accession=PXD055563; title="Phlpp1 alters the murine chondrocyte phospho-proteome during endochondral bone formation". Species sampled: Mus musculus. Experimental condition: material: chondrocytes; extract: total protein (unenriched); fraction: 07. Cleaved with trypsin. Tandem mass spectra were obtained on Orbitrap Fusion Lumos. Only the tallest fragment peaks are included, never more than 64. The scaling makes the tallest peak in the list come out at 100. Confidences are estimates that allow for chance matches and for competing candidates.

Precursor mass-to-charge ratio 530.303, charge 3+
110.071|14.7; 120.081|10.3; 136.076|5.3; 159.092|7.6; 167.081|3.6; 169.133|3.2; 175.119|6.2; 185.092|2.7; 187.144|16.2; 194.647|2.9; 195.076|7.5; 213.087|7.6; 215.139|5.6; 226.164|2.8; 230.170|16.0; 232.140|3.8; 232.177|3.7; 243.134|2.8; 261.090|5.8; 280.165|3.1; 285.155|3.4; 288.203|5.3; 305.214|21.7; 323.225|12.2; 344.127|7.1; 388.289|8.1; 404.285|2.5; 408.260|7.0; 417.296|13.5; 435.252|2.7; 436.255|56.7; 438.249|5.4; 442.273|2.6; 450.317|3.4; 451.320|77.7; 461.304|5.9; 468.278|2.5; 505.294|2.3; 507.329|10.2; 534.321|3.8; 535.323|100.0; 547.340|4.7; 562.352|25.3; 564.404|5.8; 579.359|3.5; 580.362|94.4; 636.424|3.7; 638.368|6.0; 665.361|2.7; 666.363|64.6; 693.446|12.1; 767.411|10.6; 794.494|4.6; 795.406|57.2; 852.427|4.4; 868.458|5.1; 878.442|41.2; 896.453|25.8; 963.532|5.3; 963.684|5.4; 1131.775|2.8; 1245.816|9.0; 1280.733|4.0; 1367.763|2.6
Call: (+304.21)-MVMETIEK(+304.21)
Match probability: 0.99
Runners-up: -
Molecular formula: C57[13C]14H123N11[15N]4O20S2; Calculated mass: 1587.8861 Da; Bonds covered: 7 of 7; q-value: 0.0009; Organism: Mus musculus; Observed mass: 1587.887 Da
What each peak is:
110.071|14.7 "?"; 120.081|10.3 "?"; 136.076|5.3 "?"; 159.092|7.6 "?"; 167.081|3.6 "?"; 169.133|3.2 "?"; 175.119|6.2 "?"; 185.092|2.7 "?"; 187.144|16.2 "internal TI-CO"; 194.647|2.9 "?"; 195.076|7.5 "?"; 213.087|7.6 "?"; 215.139|5.6 "internal TI"; 226.164|2.8 "y1(2+)"; 230.170|16.0 "?"; 232.140|3.8 "?"; 232.177|3.7 "?"; 243.134|2.8 "internal IE"; 261.090|5.8 "internal ME"; 280.165|3.1 "?"; 285.155|3.4 "?"; 288.203|5.3 "?"; 305.214|21.7 "tag ion"; 323.225|12.2 "?"; 344.127|7.1 "?"; 388.289|8.1 "?"; 404.285|2.5 "?"; 408.260|7.0 "a1"; 417.296|13.5 "?"; 435.252|2.7 "?"; 436.255|56.7 "b1"; 438.249|5.4 "?"; 442.273|2.6 "?"; 450.317|3.4 "?"; 451.320|77.7 "y1"; 461.304|5.9 "?"; 468.278|2.5 "?"; 505.294|2.3 "?"; 507.329|10.2 "a2"; 534.321|3.8 "?"; 535.323|100.0 "b2"; 547.340|4.7 "?"; 562.352|25.3 "y2-H2O"; 564.404|5.8 "?"; 579.359|3.5 "?"; 580.362|94.4 "y2"; 636.424|3.7 "?"; 638.368|6.0 "a3"; 665.361|2.7 "?"; 666.363|64.6 "b3"; 693.446|12.1 "y3"; 767.411|10.6 "a4"; 794.494|4.6 "y4"; 795.406|57.2 "b4"; 852.427|4.4 "?"; 868.458|5.1 "a5"; 878.442|41.2 "b5-H2O"; 896.453|25.8 "b5"; 963.532|5.3 "?"; 963.684|5.4 "?"; 1131.775|2.8 "?"; 1245.816|9.0 "?"; 1280.733|4.0 "?"; 1367.763|2.6 "?"